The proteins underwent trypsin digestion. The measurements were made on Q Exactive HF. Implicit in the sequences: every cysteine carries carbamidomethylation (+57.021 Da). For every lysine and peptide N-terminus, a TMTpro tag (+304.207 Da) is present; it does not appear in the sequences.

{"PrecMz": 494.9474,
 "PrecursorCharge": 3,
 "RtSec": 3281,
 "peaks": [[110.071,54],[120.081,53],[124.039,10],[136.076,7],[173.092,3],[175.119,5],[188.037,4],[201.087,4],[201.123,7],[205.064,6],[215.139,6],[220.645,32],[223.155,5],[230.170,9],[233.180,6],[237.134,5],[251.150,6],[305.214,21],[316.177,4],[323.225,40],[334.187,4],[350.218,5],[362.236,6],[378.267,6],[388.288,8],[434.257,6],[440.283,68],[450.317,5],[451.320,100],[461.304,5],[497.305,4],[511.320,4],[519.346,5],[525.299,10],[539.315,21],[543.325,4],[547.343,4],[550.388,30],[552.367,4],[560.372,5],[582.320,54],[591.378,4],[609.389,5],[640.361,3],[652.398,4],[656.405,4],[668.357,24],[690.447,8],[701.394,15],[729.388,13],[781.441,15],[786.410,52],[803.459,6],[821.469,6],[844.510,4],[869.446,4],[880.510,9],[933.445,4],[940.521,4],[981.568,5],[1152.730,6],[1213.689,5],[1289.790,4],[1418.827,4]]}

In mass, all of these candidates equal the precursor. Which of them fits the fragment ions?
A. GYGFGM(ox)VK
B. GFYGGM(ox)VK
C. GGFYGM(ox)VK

Choice A (GYGFGM(ox)VK).

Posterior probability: 0.99
Explained peaks: {"451.320": "y1+", "550.388": "y2+", "362.236": "b1+", "525.299": "b2+", "582.320": "b3+", "729.388": "b4+", "786.410": "b5+", "933.445": "b6+", "690.447": "y4-CH4SO+", "869.446": "b6-CH4SO+", "497.305": "a2+", "701.394": "a4+", "120.081": "F immonium", "136.076": "Y immonium", "305.214": "whole tag"}